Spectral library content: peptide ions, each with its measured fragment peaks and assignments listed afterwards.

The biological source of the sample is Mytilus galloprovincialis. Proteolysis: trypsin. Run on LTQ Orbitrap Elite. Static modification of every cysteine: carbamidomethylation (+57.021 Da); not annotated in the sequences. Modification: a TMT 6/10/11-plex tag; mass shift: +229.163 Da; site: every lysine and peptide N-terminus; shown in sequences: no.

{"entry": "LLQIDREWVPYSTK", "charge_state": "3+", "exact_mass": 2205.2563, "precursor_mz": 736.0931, "mz": [110.071, 159.092, 188.160, 230.171, 253.242, 257.255, 259.275, 315.259, 343.254, 376.275, 456.340, 564.356, 584.396, 697.482, 727.419, 812.508, 824.472, 870.005, 1040.260, 1045.451, 1073.952, 1080.621, 1114.530, 1266.689, 1270.355, 1310.685, 1340.332, 1351.867, 1354.798, 1356.813, 1373.816, 1382.795, 1487.782, 1519.997, 1691.474, 1783.470, 1799.908, 1832.275, 1891.986, 1897.973], "intensity": [13, 22, 7, 41, 77, 79, 96, 12, 12, 15, 11, 10, 17, 7, 12, 14, 100, 8, 7, 8, 8, 20, 10, 10, 10, 7, 7, 8, 39, 11, 10, 12, 8, 7, 8, 10, 10, 11, 20, 10], "annotation": ["", "Imm-W", "", "intact tag", "", "", "", "a1+", "b1+", "y1+", "b2+", "y3+", "b3+", "b4+", "y4+", "b5+", "y5+", "", "", "", "", "b7-NH3+", "", "", "", "", "", "", "a9+", "", "", "b9+", "", "", "", "", "", "", "", ""]}
Reliability: 0.99

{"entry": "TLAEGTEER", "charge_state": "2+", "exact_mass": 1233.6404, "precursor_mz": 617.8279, "mz": [102.055, 116.071, 158.092, 175.119, 188.160, 230.170, 253.242, 257.255, 259.274, 270.109, 303.224, 304.161, 331.218, 416.305, 436.232, 436.570, 444.302, 515.339, 534.251, 591.273, 644.382, 701.403, 720.315, 774.454, 784.438, 791.354, 802.451, 867.434, 903.495, 904.437, 931.089, 931.490, 1005.480, 1059.506, 1060.510, 1076.513, 1077.518, 1078.521, 1080.527, 1168.503], "intensity": [7, 7, 11, 34, 6, 29, 65, 66, 57, 5, 8, 26, 16, 5, 17, 8, 14, 25, 6, 19, 18, 22, 6, 12, 8, 18, 17, 6, 5, 28, 4, 14, 31, 8, 8, 18, 57, 100, 22, 5], "annotation": ["Imm-E", "", "y1-NH3+", "y1+", "", "intact tag", "", "", "", "", "a1+", "y2+", "b1+", "a2+", "", "", "b2+", "b3+", "y4+", "y5+", "b4+", "b5+", "y6+", "a6+", "b6-H2O+", "y7+", "b6+", "", "a7+", "y8+", "", "b7+", "", "", "", "", "", "", "", ""]}
Reliability: 0.99